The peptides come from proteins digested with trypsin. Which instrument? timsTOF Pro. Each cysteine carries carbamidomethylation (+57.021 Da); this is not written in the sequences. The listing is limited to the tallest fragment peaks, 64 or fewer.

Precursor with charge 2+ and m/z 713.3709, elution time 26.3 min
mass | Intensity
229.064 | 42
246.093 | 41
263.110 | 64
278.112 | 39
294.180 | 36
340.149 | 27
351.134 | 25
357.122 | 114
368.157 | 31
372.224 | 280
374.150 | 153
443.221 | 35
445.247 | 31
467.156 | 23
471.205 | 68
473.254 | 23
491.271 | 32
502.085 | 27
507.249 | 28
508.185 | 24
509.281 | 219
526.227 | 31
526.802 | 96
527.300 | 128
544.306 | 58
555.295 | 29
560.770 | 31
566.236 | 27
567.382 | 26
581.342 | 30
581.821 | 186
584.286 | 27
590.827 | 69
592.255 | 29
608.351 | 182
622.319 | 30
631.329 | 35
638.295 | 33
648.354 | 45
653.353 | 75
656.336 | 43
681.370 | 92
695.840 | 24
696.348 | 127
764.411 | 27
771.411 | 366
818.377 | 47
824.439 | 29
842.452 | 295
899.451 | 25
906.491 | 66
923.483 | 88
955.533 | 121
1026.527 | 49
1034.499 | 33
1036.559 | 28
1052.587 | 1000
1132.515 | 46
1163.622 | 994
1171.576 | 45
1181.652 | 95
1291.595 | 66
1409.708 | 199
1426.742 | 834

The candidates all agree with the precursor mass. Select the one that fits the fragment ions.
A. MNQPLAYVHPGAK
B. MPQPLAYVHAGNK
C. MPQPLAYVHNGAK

Selected: A, MNQPLAYVHPGAK.

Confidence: confident
Matched peaks: 229.064 (b_2-NH3); 246.093 (b_2); 357.122 (b_3-NH3); 372.224 (y_4); 374.150 (b_3); 445.247 (internal PLAY); 471.205 (b_4); 509.281 (y_5); 526.802 (y_10(2+)); 584.286 (b_5); 590.827 (y_11(2+)); 608.351 (y_6); 638.295 (b_6-NH3); 681.370 (internal PLAYVH); 771.411 (y_7); 818.377 (b_7); 842.452 (y_8); 899.451 (b_8-H2O); 955.533 (y_9); 1052.587 (y_10); 1163.622 (y_11-NH3)